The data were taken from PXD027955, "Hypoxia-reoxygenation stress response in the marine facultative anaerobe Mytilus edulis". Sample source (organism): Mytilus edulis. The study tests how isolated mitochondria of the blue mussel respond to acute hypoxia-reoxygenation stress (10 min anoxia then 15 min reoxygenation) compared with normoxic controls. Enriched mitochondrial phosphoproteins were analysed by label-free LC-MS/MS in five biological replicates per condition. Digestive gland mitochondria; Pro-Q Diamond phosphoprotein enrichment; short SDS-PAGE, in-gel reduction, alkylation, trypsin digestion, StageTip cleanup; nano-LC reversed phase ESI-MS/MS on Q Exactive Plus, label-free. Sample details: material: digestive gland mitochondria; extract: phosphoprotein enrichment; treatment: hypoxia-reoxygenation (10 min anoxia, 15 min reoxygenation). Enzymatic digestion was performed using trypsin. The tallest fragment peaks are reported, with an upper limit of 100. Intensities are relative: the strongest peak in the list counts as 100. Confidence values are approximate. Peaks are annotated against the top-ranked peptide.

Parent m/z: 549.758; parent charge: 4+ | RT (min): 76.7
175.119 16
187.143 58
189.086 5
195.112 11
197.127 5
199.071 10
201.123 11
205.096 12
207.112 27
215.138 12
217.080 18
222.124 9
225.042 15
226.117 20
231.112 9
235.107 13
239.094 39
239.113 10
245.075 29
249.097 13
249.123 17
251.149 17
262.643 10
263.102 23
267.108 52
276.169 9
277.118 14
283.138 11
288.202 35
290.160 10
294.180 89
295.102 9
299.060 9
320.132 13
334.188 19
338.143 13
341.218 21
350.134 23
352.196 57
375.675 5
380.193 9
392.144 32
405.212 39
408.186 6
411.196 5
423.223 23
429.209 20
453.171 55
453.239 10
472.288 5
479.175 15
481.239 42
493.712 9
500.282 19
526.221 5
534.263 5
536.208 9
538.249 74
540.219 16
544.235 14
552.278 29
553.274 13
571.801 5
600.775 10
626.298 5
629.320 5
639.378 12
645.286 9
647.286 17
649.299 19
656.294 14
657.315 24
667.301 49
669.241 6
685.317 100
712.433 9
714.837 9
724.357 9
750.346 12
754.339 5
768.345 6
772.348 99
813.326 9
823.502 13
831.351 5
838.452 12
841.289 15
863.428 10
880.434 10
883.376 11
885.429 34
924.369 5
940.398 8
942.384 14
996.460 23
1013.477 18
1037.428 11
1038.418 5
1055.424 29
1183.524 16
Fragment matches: 685.317 y5 | 772.348 y6 | 294.180 y2 | 538.249 y4 | 187.143 a2 | 352.196 b3 | 453.171 int HEAD | 267.108 int HE | 667.301 b6 | 481.239 b4 | 405.212 y3-H2O | 885.429 y7 | 392.144 int FDE | 245.075 int DE | 552.278 b5 | 1055.424 b10 | 207.112 int SF-CO | 657.315 y11(2+) | 423.223 y3 | 350.134 int SFD | 996.460 y8-NH3 | 263.102 int FD | 429.209 int GDKQ | 334.188 b3-H2O | 217.080 int DT | 647.286 b12-H2O(2+) | 249.123 int EF-CO | 251.149 int IH | 1183.524 b11 | 479.175 int SFDE | 277.118 int EF | 656.294 b12(2+) | 235.107 int SF | 338.143 int HEA | 249.097 int HE-H2O | 320.132 int HEA-H2O | 215.138 b2 | 750.346 b7-H2O | 883.376 b8 | 201.123 int IS | 199.071 int DT-H2O | 239.113 int HE-CO | 276.169 y2-H2O | 714.837 y12(2+) | 380.193 int IHE | 940.398 b9 | 768.345 b7 | 189.086 int DT-CO | 534.263 b5-H2O | 754.339 y6-H2O | 197.127 b2-H2O | 375.675 b7-H2O(2+)
Proposed sequence: TIHEADTDGDKQISFDEFK
Certainty: secure
Theoretical neutral mass: 2195.0019 Da
Backbone bonds with an ion: 16 of 18
Source protein: Sulfhydryl light chain (MEDL_14103, A0A8S3R2S6)
Protein positions: 154-172
Order not shown by the fragments: T1-I2, F18-K19